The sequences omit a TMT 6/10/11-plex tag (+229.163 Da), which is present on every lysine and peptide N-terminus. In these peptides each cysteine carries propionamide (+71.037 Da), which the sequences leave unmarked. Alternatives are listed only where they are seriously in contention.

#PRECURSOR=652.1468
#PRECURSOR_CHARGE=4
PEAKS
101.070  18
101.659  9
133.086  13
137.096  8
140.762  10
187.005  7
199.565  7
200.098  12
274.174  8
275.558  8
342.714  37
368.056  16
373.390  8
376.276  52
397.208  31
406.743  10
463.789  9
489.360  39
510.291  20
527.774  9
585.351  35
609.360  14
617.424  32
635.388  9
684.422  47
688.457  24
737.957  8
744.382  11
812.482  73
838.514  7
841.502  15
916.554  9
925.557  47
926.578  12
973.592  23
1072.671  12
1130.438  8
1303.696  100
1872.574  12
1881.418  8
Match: AGQVVQIPVAEIVVGDIAQIK 99%
PTMs: only the fixed ones
Error: -1.5 ppm
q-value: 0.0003
Source protein: Plasma membrane calcium-transporting ATPase 2 (Atp2b2, Q9R0K7)
Identified fragments:
812.48  b6
376.28  y1
925.56  b7
684.42  b5
489.36  y2
585.35  b4
617.42  y3
397.21  int(PVAE)
688.46  y4
973.59  y7
510.29  int(PVAEI)
101.07  imm. Q
609.36  int(PVAEIV)
1072.67  y8
916.55  y6

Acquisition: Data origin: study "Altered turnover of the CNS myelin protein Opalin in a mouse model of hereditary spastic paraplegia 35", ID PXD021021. Organism of origin: Mus musculus. Sample conditions: material: brain myelin; mixed conditions: wild type and FA2H knockout at 6, 13 and 17 months. The proteins had been digested by trypsin. Measurements were performed with LTQ Orbitrap Velos as the instrument. Note that fragments of known charge are reported as if singly charged.